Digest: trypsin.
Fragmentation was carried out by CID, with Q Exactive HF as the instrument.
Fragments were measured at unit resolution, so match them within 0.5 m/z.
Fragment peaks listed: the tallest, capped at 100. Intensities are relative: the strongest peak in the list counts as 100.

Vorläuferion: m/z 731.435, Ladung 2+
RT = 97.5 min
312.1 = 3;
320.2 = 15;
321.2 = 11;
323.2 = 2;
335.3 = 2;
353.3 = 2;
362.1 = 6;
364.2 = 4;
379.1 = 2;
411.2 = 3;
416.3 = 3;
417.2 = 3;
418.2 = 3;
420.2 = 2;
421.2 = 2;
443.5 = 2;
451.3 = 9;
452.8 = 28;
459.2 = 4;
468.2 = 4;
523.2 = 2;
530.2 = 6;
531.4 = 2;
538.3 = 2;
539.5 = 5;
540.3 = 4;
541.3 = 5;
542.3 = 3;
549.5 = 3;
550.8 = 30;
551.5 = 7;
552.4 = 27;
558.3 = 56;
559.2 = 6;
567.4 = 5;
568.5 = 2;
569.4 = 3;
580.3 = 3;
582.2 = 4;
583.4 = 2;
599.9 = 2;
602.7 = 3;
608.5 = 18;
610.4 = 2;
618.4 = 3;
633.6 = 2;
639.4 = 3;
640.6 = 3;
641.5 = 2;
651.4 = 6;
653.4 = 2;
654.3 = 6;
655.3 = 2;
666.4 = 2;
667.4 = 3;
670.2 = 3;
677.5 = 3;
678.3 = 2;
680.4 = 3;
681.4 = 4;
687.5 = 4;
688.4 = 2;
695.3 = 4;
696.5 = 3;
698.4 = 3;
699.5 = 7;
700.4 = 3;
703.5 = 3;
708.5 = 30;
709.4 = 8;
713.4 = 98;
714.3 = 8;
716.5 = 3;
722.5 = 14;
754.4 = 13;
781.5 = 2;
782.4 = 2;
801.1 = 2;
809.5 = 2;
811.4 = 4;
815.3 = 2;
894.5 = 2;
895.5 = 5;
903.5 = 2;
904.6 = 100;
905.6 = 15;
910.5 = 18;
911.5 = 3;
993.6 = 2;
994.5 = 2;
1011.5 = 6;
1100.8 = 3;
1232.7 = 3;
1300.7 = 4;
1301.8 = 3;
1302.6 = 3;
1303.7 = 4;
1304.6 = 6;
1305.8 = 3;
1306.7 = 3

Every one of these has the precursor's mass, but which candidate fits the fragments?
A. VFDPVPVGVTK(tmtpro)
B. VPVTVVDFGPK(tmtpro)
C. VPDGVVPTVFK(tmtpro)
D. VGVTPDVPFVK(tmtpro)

Result: A, VFDPVPVGVTK(tmtpro).

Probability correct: 99%
Matched peaks: 362.1 (b(3)+), 451.3 (y(1)+), 452.8 (y(6)++), 459.2 (b(4)+), 550.8 (y(8)++), 552.4 (y(2)+), 558.3 (b(5)+), 559.2 (b(5)+ isotope), 608.5 (y(9)++), 651.4 (y(3)+), 708.5 (y(4)+), 709.4 (y(4)+ isotope), 722.5 (precursor-H2O++), 754.4 (b(7)+), 811.4 (b(8)+), 904.6 (y(6)+), 905.6 (y(6)+ isotope), 910.5 (b(9)+), 911.5 (b(9)+ isotope), 993.6 (b(10)-H2O+), 1011.5 (b(10)+), 1100.8 (y(8)+)